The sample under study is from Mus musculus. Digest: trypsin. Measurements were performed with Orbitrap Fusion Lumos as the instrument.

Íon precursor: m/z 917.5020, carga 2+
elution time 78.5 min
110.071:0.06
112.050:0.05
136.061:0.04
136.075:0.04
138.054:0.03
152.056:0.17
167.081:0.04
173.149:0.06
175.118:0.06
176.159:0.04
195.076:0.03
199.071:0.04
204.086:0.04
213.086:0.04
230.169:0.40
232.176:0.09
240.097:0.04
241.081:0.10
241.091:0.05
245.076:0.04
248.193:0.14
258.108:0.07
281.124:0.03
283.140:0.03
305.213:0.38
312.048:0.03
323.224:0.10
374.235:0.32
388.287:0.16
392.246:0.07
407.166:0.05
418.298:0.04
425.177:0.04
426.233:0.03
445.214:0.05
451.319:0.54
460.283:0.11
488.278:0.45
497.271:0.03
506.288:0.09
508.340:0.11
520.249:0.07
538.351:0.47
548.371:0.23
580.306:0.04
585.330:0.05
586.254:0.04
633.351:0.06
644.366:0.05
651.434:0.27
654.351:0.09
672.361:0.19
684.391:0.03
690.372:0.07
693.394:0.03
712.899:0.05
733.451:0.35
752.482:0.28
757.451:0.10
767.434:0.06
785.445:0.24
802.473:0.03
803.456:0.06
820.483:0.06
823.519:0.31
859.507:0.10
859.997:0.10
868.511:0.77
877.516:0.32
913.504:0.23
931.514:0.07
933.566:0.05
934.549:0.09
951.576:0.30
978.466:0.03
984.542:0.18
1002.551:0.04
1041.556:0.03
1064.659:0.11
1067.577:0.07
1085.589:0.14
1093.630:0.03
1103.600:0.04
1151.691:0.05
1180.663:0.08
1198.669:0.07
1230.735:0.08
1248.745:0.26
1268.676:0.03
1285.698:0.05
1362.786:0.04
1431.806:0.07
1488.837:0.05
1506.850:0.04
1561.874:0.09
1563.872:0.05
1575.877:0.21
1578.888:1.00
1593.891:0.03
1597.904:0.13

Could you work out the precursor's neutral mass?
The expression (m/z − 1.00728) × 2 evaluates to 1832.989 Da.

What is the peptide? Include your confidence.
1. [+304.2071]-S[+79.9663]NPSIQATLSK[+304.2071] [very high]

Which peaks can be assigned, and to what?
451.319 (y1); 538.351 (y2); 651.434 (y3); 752.482 (y4); 823.519 (y5); 951.576 (y6); 1064.659 (y7); 1151.691 (y8); 1248.745 (y9); 1362.786 (y10); 586.254 (b2); 933.566 (y6-H2O); 934.549 (y6-NH3); 1230.735 (y9-H2O); 488.278 (b2-H3PO4); 585.330 (b3-H3PO4); 672.361 (b4-H3PO4); 785.445 (b5-H3PO4); 913.504 (b6-H3PO4); 984.542 (b7-H3PO4); 1085.589 (b8-H3PO4); 1198.669 (b9-H3PO4); 1285.698 (b10-H3PO4); 868.511 (parent-H3PO4++); 426.233 (internal PSIQ); 497.271 (internal PSIQA); 305.213 (whole tag)

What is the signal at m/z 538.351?
The ion observed at m/z 538.351 is y2. It represents the last 2 residues (SK), charge 1+.

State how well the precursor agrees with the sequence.
We calculate m/z 917.5020, so the error is 0.0 ppm.